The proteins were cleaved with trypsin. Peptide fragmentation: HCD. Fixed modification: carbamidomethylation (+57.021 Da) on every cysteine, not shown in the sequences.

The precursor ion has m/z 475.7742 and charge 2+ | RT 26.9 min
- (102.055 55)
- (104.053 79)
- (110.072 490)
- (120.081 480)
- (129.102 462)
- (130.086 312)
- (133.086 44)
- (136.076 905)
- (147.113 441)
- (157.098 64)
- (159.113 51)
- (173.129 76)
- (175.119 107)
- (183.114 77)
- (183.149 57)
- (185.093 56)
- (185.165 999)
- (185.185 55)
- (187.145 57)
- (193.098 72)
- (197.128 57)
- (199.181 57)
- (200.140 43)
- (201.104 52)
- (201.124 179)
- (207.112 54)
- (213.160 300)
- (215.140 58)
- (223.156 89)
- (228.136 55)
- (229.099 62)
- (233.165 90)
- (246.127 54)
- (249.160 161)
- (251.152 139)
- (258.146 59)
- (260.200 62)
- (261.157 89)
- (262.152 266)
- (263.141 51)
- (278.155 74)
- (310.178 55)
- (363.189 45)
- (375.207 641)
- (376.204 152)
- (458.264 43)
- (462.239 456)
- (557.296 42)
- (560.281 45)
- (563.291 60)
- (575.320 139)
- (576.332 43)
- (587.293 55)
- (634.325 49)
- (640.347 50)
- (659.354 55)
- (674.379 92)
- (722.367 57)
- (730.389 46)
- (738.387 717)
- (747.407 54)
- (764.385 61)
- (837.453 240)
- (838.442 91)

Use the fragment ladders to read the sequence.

The 2+ precursor at m/z 475.7742 corresponds to a neutral mass of 949.534 Da.

y-ion ladder, read starting at the C-terminus, from H2O plus a proton (19.018):
y1 147.113: +128.095 = K
y2 278.155: +131.042 = M
y3 375.207: +97.052 = P
y4 462.239: +87.032 = S
y5 575.320: +113.081 = L/I
y6 738.387: +163.067 = Y
y7 837.453: +99.066 = V
Between the last y ion and the whole peptide (MH+): 113.09 = L/I

Record: peptide IVYISPMK, matched; mass 949.531 Da, calculated. Caveat: nothing in these steps tells L from I.

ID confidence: 0.99
Peak identities:
104.053: M immonium
129.102: y1-H2O
130.086: y1-NH3
136.076: Y immonium
147.113: y1
157.098: int(SP-CO)
173.129: int(IS-CO)
183.114: int(IS-H2O)
185.093: int(SP)
185.165: a2
201.104: int(PM-CO)
201.124: int(IS)
213.160: b2
229.099: int(PM)
263.141: int(VY)
278.155: y2
375.207: y3
462.239: y4
575.320: y5
738.387: y6
837.453: y7